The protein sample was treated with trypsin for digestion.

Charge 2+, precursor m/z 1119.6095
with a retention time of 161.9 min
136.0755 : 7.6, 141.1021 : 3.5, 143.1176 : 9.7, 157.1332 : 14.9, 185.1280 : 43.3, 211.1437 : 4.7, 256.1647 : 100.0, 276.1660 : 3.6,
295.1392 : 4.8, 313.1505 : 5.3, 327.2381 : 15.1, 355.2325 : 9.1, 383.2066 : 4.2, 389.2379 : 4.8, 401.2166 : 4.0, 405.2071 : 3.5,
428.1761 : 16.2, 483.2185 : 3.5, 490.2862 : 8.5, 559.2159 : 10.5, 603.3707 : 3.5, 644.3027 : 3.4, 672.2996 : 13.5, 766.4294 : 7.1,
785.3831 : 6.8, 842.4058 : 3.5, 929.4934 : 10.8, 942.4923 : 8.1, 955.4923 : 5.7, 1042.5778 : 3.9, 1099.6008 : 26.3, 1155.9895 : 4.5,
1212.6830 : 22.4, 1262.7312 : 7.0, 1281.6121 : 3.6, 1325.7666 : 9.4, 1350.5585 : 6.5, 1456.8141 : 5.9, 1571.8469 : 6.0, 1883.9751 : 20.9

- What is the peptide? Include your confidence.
  AIAVPSQDMILGLYYLTLEK
Estimated probability: 0.99
Close rivals: nothing close

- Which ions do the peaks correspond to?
  389.2379 is y3; 490.2862 is y4; 603.3707 is y5; 766.4294 is y6; 929.4934 is y7; 1042.5778 is y8; 1099.6008 is y9; 1212.6830 is y10; 1325.7666 is y11; 1456.8141 is y12; 1571.8469 is y13; 1883.9751 is y16; 942.4923 is y16^2; 185.1280 is b2; 256.1647 is b3; 355.2325 is b4; 157.1332 is a2; 327.2381 is a4; 295.1392 is internal-PSQ-H2O; 313.1505 is internal-PSQ; 428.1761 is internal-PSQD; 559.2159 is internal-PSQDM; 672.2996 is internal-PSQDMI; 136.0755 is imm Y

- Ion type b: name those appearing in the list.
  b2, b3 and b4.

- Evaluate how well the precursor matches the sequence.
  We calculate m/z 1119.6081, so the error is +1.2 ppm.